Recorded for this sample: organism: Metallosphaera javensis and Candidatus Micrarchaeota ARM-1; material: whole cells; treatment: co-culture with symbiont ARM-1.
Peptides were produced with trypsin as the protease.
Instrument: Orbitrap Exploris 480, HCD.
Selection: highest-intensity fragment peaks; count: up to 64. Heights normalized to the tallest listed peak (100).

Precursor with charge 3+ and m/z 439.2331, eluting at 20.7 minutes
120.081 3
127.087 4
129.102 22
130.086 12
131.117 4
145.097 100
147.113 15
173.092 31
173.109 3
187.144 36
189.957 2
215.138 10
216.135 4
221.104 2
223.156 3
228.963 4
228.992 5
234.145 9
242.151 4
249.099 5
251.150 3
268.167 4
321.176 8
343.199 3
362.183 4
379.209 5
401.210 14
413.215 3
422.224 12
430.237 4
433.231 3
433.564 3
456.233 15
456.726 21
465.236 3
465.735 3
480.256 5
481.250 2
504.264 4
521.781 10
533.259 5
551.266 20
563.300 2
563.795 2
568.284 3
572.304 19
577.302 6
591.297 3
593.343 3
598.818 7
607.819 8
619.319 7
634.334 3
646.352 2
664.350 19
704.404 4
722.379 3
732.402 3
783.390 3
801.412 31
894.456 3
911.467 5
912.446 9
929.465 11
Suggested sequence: TATLQHIETSSK (confident)
Mass error: -0.4 ppm | Intensity explained: 85% | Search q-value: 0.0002 | Measured neutral mass: 1314.677 Da
Peaks accounted for: y1-H2O (129.102); y1-NH3 (130.086); a2 (145.097); y1 (147.113); b2 (173.092); internal TL-CO (187.144); internal TL (215.138); y2-H2O (216.135); internal HI-CO (223.156); y2 (234.145); internal LQ (242.151); internal HI (251.150); y3 (321.176); internal TLQ (343.199); internal LQH (379.209); y7++ (401.210); y4 (422.224); p-H2O+++ (433.231); p-NH3+++ (433.564); y8-H2O++ (456.233); y8-NH3++ (456.726); y8++ (465.236); y8++ isotope (465.735); internal TLQH (480.256); y9++ (521.781); y5-H2O (533.259); y5 (551.266); y10-H2O++ (563.300); y10-NH3++ (563.795); y10++ (572.304); y11-H2O++ (598.818); y11++ (607.819); b6-H2O (634.334); y6 (664.350); y7-H2O (783.390); y7 (801.412); b8 (894.456); y8-H2O (911.467); y8-NH3 (912.446); y8 (929.465)